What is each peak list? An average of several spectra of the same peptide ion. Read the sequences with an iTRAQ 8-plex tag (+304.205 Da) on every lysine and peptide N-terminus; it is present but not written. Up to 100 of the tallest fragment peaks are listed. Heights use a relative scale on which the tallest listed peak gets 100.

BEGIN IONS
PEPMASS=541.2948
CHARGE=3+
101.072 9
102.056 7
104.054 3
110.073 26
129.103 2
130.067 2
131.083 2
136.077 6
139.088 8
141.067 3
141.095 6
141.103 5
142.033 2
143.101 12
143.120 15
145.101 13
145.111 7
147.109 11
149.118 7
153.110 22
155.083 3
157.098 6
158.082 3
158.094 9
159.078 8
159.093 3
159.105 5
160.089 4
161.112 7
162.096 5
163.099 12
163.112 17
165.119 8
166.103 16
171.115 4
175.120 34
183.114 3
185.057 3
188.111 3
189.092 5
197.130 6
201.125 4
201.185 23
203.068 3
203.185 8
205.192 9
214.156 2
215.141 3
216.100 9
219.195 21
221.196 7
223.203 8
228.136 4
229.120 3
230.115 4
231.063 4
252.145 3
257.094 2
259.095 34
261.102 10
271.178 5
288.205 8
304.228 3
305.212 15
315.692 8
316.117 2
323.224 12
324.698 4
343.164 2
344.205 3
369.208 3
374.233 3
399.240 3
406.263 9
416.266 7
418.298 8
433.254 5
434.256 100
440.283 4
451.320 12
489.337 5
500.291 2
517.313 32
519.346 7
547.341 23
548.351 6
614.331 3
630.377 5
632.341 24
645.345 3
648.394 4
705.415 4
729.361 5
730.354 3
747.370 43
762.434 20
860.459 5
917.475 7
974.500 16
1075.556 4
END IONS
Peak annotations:
101.072 Q immonium
102.056 E immonium
131.083 internal TG-CO
141.067 internal TG-H2O
143.120 internal GL-CO
158.094 y1-NH3
159.078 internal TG
171.115 internal GL
175.120 y1
197.130 internal IT-H2O
201.125 internal LD-CO
203.068 internal DD-CO
215.141 internal IT
216.100 internal TGG
228.136 internal GGL
229.120 internal LD
230.115 internal TQ
231.063 internal DD
271.178 y2-NH3
288.205 y2
305.212 intact tag
343.164 internal GGLD
399.240 y3-NH3
406.263 a1
416.266 y3
434.256 b1
500.291 y4-NH3
517.313 y4
519.346 a2
547.341 b2
548.351 b2 isotope
614.331 y5-H2O
630.377 b3-H2O
632.341 y5
648.394 b3
705.415 b4
729.361 y6-H2O
730.354 y6-H2O isotope
747.370 y6
762.434 b5
860.459 y7
917.475 y8
974.500 y9
1075.556 y10
Ranking:
1. EITGGLDDTQLR (prob. 99%)
PTMs: only the fixed ones
Molecular formula: C61[13C]7H116N19[15N]O25
Share of listed intensity explained: 53%
Bond coverage: 11 of 11
Source protein: Protein YhgF (yhgF, P46837)
Location: 43-54
Stretches of unproven order: none

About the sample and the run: Derived from Escherichia coli. How were the ions fragmented? By HCD.